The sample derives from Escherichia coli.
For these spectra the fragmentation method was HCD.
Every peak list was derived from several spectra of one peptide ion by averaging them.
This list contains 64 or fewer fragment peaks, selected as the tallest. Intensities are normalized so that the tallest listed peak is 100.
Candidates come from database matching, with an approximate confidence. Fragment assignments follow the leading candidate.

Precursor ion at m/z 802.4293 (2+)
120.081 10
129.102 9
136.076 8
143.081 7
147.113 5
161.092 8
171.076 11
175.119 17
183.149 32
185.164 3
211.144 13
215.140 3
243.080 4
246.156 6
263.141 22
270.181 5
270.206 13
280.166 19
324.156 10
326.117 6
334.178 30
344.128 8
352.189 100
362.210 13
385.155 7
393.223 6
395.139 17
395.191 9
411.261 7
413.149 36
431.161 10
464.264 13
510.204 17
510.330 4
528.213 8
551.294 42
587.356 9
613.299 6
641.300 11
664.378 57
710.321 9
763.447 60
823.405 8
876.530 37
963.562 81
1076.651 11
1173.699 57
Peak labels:
- immonium F, 120.08
- y1, 175.12
- int(PL-CO), 183.15
- int(PL), 211.14
- b2, 243.08
- y2, 246.16
- b3-H2O, 326.12
- b3, 344.13
- y3, 393.22
- int(PLSL), 411.26
- b4-H2O, 413.15
- b4, 431.16
- y4, 464.26
- b5-H2O, 510.20
- int(PLSLV), 510.33
- b5, 528.21
- y5, 551.29
- y11^2, 587.36
- a6, 613.30
- b6, 641.30
- y6, 664.38
- b7-H2O, 710.32
- y7, 763.45
- b8-H2O, 823.41
- y8, 876.53
- y9, 963.56
- y10, 1076.65
- y11, 1173.70
Top hit: E[-18.0106]MTSPLSLVISAFAR
Chance of being right: 99%
Lower-ranked matches: none found
Modifications: cyclisation to pyroglutamate on E1; Monoisotopic mass: 1602.8440 Da; Backbone bonds with an ion: 13 of 14; Protein match: Phosphoribosylformylglycinamidine synthase (purL, P15254); Position in protein: 793-807; Order taken from the database: E1-M2